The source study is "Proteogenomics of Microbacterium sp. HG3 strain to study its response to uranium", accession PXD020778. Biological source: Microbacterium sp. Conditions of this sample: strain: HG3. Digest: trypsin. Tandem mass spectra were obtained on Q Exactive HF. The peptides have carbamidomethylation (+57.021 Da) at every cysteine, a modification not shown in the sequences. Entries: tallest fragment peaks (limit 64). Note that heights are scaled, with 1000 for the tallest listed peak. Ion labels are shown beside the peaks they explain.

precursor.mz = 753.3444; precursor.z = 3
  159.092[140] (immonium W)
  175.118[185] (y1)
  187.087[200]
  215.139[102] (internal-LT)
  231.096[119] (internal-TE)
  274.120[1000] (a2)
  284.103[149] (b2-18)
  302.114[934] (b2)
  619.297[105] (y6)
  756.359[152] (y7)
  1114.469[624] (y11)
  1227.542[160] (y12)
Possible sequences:
* DWLTELDSAIGDADHGANMAR (prob. 0.90)
Molecular formula: C94H144N28O35S
Calculated monoisotopic mass: 2257.0070 Da
Intensity explained: 95%
Cleavages seen: 6 of 20
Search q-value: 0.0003
Neutral mass: 2257.011 Da
Stretches of unproven order: D1-W2, L3-A9, G11-D14, G16-A20